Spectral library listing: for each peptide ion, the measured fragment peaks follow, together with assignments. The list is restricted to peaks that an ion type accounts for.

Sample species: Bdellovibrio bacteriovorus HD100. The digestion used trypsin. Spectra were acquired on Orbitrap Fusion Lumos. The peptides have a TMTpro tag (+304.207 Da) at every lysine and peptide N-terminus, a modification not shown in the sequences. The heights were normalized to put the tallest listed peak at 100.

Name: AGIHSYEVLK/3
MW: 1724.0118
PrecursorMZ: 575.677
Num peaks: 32
110.071 45 Imm-H
223.107 7 SY-28 internal
225.097 3 HS internal
251.102 6 SY internal
293.112 4 YE internal
305.214 8 intact tag
342.211 63 b4^2+
376.251 8 b1
376.722 58 b5-18^2+
385.727 78 b5^2+
433.272 36 b2
451.319 62 y1
458.253 21 b6-18^2+
467.258 12 b6^2+
518.360 26 a3
522.774 13 b7-18^2+
531.779 68 b7^2+
546.356 100 b3
564.403 61 y2
581.315 14 b8^2+
655.419 5 a4
663.471 31 y3
683.413 13 b4
770.447 5 b5
774.505 4 y4-18
792.514 18 y4
955.579 10 y5
1024.600 2 y6-18
1042.606 7 y6
1062.550 3 b7
1161.627 3 b8
1179.663 2 y7
Conf.: 0.99

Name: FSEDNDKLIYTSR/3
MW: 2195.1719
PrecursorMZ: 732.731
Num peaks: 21
305.214 55 intact tag
363.198 41 y3
452.281 73 b1
509.233 20 y4-17
526.260 79 y4
539.312 17 b2
592.868 98 y7^2+
639.345 32 y5
668.353 20 b3
698.890 19 y9-17^2+
707.402 93 y9^2+
722.881 100 b7^2+
726.728 42 parent-18^3+
779.420 82 b8^2+
783.382 72 b4
835.965 33 b9^2+
872.955 37 y12^2+
917.493 19 b10^2+
1012.453 59 b6
1184.733 20 y7
1413.807 17 y9
Conf.: 0.99

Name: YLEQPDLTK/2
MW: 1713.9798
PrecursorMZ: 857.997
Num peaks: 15
305.213 23 intact tag
451.319 34 y1
468.276 46 b1
552.368 25 y2
581.360 39 b2
665.452 28 y3
682.405 12 a3
710.404 45 b3
810.472 14 a4
838.462 55 b4
849.481 15 parent-17^2+
877.530 100 y5
1050.542 33 b6
1134.636 15 y7
1247.717 25 y8
Conf.: 0.99

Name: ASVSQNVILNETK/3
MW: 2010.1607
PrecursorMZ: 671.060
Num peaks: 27
216.097 18 SQ internal
226.081 7 NE-18 internal
228.134 5 LN internal
244.092 9 NE internal
305.213 12 intact tag
330.140 6 SQN internal
357.176 5 LNE internal
376.250 12 b1
389.225 9 y4-18^2+
451.318 68 y1
463.282 21 b2
534.355 12 a3
544.339 11 b3-18
552.366 84 y2
562.350 94 b3
663.394 12 y3-18
681.408 39 y3
777.439 76 b5
778.430 26 y4-17
795.450 76 y4
873.474 7 b6-18
891.484 100 b6
908.534 44 y5
990.551 57 b7
1004.591 7 y6-17
1021.614 14 y6
1103.637 14 b8
Conf.: 0.99